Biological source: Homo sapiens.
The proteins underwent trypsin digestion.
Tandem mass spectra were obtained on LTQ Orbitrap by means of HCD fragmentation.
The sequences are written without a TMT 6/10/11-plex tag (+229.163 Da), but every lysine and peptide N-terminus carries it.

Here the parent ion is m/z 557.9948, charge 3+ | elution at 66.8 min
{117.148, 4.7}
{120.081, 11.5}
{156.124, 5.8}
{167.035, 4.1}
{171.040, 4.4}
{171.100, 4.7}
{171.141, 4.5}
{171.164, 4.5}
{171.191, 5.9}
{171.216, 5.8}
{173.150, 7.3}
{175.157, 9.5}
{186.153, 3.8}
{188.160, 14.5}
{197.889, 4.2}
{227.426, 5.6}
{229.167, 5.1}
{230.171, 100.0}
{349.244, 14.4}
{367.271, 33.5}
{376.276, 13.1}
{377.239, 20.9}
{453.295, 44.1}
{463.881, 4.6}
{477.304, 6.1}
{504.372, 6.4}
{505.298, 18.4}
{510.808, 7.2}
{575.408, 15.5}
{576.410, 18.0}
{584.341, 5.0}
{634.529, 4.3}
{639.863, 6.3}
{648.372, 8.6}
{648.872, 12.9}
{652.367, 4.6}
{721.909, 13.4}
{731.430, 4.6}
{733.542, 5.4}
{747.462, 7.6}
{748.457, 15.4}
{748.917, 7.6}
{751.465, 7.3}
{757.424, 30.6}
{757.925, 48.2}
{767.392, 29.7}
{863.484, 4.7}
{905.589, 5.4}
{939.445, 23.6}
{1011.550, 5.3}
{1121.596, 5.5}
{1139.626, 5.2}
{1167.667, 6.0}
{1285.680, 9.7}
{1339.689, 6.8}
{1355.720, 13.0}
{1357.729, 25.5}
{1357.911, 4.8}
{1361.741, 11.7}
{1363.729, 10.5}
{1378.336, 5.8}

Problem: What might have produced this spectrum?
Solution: FQFDGDKK
Posterior probability: 99%
Lower-ranked matches: n/a

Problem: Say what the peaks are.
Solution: 120.081 is F immonium, 230.171 is tag ion, 349.244 is a1, 367.271 is y2(2+), 376.276 is y1, 377.239 is b1, 453.295 is y4(2+), 477.304 is a2, 505.298 is b2, 510.808 is y5(2+), 584.341 is y6(2+), 639.863 is y7-NH3(2+), 648.372 is y7(2+), 648.872 is y7(2+) M+1, 652.367 is b3, 767.392 is b4, 905.589 is y4, 939.445 is b6

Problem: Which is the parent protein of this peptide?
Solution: 6-phosphogluconate dehydrogenase, decarboxylating (PGD, P52209), residues 310 to 317.

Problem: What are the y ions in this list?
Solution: y1, y2, y4, y5, y6 and y7.

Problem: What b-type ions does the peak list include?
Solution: b1, b2, b3, b4 and b6.

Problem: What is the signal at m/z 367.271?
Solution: Peak at m/z 367.271, assigned y2(2+): the last 2 residues (KK), charge 2+.